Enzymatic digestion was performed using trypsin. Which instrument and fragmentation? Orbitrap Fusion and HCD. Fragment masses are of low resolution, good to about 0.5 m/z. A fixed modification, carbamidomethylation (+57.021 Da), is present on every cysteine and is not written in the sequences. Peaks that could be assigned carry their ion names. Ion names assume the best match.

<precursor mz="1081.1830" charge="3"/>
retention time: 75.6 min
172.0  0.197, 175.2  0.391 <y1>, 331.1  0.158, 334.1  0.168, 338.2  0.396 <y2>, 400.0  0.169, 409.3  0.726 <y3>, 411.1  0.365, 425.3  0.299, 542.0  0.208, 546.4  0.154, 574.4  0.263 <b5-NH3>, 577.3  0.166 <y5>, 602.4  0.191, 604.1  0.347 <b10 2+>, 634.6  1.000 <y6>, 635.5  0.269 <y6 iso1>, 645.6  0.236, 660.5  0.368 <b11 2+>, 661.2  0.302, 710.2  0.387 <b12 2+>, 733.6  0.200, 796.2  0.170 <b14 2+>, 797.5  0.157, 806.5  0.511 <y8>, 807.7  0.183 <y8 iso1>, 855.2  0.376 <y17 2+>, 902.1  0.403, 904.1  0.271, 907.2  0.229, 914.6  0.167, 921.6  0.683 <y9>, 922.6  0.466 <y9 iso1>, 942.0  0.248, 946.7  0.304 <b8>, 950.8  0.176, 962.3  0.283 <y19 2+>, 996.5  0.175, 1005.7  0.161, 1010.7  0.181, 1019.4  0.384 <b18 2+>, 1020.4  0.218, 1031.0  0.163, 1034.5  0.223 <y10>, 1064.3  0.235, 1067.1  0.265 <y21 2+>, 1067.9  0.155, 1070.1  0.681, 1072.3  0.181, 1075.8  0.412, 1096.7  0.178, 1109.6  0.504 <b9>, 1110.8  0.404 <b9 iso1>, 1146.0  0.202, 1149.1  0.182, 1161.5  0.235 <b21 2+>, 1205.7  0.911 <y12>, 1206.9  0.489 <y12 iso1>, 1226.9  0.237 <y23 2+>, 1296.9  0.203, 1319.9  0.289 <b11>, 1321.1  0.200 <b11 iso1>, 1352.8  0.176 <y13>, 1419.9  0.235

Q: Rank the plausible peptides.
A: LSQDFAQRYPLVDGQGNFGNIDGDGPAAYR (almost certain)

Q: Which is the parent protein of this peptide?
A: DNA topoisomerase 4 subunit A (parC, A0A1S1P850), residues 97 to 126.

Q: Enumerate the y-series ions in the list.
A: y1, y2, y3, y5, y6, y8, y9, y10, y12, y13, y17, y19, y21 and y23.

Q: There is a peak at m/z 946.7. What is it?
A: Peak m/z 946.7 -> b8: the first 8 residues (LSQDFAQR), charge 1+.

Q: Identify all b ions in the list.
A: b8, b9, b10, b11, b12, b14, b18 and b21.